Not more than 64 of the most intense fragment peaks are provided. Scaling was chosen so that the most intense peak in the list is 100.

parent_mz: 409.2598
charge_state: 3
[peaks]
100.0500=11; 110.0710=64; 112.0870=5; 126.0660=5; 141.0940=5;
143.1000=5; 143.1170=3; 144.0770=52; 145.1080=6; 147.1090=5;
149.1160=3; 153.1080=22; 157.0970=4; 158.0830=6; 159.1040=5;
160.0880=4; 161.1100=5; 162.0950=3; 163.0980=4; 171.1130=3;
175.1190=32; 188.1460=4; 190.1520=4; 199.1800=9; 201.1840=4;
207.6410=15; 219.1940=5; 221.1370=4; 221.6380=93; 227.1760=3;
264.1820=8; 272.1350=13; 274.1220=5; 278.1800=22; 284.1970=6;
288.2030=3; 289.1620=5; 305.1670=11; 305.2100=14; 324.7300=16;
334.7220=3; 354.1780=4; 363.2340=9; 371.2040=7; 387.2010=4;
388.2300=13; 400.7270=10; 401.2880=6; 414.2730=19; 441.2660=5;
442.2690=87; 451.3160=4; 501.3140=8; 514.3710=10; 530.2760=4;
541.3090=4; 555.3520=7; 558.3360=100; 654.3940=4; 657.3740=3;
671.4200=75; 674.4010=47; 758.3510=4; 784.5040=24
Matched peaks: 175.1190 = y1 +R; 289.1620 = y2 +N; 388.2300 = y3 +V; 501.3140 = y4 +I; 558.3360 = y5 +G; 671.4200 = y6 +L; 784.5040 = y7 +L; 442.2690 = b1 +(+304.21)-H; 221.6380 = b1++; 555.3520 = b2 +L; 278.1800 = b2++; 334.7220 = b3++ +L; 363.2340 = b4++ +G; 272.1350 = y2-NH3; 371.2040 = y3-NH3; 541.3090 = y5-NH3; 654.3940 = y6-NH3; 414.2730 = a1; 143.1170 = internal-LG-CO; 171.1130 = internal-LG; 199.1800 = internal-LL-CO; 227.1760 = internal-LL; 284.1970 = internal-LLG; 110.0710 = imm. H; 112.0870 = imm. R-NH3; 305.2100 = cleaved tag
Proposed sequence: (+304.21)-HLLGIVNR
How sure: 0.99
Modified residues: an iTRAQ 8-plex tag on the N-terminus
Calculated mass: 1224.7609 Da
Explained intensity: 66%
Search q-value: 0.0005
Protein: MIP18 family-like domain-containing protein (PTTT1_LOCUS37728, A0A8J9SCN7)
Location: 131-138
Observed mass: 1224.758 Da

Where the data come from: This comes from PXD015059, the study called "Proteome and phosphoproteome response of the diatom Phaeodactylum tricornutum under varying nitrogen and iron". organism=Phaeodactylum tricornutum. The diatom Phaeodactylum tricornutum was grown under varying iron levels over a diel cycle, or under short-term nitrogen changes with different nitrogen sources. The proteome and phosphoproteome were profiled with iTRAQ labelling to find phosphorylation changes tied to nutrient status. The sample: material: cells. For digestion, trypsin was used. Analysis was carried out on LTQ Orbitrap Velos.